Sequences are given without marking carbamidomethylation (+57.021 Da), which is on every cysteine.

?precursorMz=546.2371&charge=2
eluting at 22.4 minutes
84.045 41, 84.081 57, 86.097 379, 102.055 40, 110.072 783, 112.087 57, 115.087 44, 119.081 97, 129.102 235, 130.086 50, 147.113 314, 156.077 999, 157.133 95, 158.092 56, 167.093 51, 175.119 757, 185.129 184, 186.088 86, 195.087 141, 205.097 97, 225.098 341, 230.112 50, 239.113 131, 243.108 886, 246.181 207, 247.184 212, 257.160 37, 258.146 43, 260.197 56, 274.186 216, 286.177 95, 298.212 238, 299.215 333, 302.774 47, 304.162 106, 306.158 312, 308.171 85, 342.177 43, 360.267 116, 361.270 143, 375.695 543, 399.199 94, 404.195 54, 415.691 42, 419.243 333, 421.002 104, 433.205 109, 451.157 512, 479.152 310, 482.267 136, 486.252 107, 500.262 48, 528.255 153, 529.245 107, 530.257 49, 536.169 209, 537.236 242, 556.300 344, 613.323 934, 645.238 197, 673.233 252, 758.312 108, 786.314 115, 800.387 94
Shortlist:
  [-17.0265]-QDDHGHIMR	99%
Elemental formula: C44H66N16O15S | Calculated mass: 1090.4614 Da | Precursor mass error: -1.6 ppm | Cleavages seen: 7 of 8 | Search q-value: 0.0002 | Precursor neutral mass: 1090.460 Da | Residues whose order the peaks leave open: Q1-D2
Marked peaks: 613.323 -> y5 | 110.072 -> H immonium | 175.119 -> y1 | 375.695 -> y6(2+) | 451.157 -> a4 | 86.097 -> L/I immonium | 556.300 -> y4 | 419.243 -> y3 | 306.158 -> y2 | 479.152 -> b4 | 673.233 -> b6 | 537.236 -> p-H2O(2+) | 536.169 -> b5 | 645.238 -> a6 | 195.087 -> int(HG) | 786.314 -> b7 | 433.205 -> y7(2+) | 308.171 -> int(GHI) | 112.087 -> R-NH3 immonium | 158.092 -> y1-NH3 | 167.093 -> int(HG-CO) | 84.045 -> a1

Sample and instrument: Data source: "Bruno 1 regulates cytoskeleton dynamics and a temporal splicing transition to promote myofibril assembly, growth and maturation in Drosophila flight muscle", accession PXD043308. Species of origin: Drosophila melanogaster. Sample details: material: flight muscle. Peptides were produced with trypsin as the protease. The spectra come from Q Exactive HF, and fragmentation was by HCD.